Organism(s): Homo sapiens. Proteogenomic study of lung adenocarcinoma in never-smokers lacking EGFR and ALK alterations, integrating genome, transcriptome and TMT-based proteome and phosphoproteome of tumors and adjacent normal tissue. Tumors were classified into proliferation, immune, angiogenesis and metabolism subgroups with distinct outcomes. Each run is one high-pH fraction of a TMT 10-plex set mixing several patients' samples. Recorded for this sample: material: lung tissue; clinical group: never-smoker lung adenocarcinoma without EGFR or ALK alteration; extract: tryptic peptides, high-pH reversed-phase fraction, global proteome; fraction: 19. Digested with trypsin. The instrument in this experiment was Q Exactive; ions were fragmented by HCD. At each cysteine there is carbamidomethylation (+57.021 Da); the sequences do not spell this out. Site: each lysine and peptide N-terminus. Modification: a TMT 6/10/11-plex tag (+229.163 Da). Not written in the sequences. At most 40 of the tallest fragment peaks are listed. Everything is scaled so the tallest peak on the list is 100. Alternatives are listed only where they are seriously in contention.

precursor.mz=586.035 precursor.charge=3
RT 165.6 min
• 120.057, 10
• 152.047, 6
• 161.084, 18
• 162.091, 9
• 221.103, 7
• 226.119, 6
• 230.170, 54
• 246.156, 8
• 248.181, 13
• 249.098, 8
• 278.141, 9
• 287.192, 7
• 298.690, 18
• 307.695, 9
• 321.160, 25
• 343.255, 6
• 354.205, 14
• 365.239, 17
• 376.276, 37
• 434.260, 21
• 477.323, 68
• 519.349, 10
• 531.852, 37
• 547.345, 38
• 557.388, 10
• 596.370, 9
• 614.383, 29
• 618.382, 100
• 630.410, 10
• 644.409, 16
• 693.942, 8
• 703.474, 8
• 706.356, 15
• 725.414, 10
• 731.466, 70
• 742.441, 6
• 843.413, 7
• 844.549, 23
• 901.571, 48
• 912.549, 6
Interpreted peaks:
376.276,y1
477.323,y2
614.383,y3
307.695,y3^2
742.441,y4
912.549,y6
287.192,b1
434.260,b2
547.345,b3
618.382,b4
731.466,b5
844.549,b6
901.571,b7
596.370,y3-18
298.690,y3-18^2
725.414,y4-17
519.349,a3
703.474,a5
230.170,intact tag
Potential peptides:
* GFLALLGLQHTK 99%
PTMs: only the fixed ones | Formula: C77[13C]8H140N18[15N]2O19 | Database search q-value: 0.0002 | Protein: Ras-responsive element-binding protein 1 (RREB1, Q92766) | Protein positions: 362-373 | Taxon: Homo sapiens